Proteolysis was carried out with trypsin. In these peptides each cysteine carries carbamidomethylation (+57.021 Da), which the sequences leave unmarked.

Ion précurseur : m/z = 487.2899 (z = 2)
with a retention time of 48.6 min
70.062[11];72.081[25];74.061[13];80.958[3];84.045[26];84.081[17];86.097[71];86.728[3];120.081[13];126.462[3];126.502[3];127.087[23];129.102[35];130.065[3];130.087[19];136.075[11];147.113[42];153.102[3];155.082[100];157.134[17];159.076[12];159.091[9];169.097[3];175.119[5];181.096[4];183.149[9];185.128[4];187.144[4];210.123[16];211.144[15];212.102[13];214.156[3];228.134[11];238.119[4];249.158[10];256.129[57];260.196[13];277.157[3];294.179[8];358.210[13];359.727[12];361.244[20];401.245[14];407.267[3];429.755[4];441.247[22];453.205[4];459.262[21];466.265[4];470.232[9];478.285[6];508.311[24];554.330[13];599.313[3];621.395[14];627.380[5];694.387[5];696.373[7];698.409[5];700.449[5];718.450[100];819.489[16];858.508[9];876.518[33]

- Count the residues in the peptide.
  The peptide is 9 residues long.

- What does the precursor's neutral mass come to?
  Mass (neutral) 972.565 Da, computed as (m/z − 1.00728) × 2.

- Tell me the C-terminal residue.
  That is lysine (K).

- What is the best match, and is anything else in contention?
  PGTPLFTIK, probability 99%

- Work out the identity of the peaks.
    155.08 b2
  718.45 y6
  86.10 imm(L/I)
  256.13 b3
  147.11 y1
  129.10 y1-H2O
  876.52 y8
  508.31 y4
  127.09 a2
  459.26 internal-TPLF
  361.24 y3
  130.09 y1-NH3
  84.08 imm(K-NH3)
  819.49 y7
  211.14 internal-PL
  401.25 y7-H2O++
  621.40 y5
  120.08 imm(F)
  260.20 y2
  358.21 internal-PLF
  74.06 imm(T)
  359.73 y6++
  159.08 internal-GT
  228.13 a3
  858.51 y8-H2O
  183.15 internal-PL-CO
  696.37 b7-H2O
  478.29 precursor-H2O++
  466.27 b5
  238.12 b3-H2O
  429.76 y8-H2O++

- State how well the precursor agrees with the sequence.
  With a calculated m/z of 487.2895, the error comes to +0.9 ppm.

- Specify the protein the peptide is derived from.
  Elongation factor 2 (SMACR_00852, A0A8S9A7J5), residues 762 to 770.

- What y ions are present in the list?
  y1, y2, y3, y4, y5, y6, y7 and y8.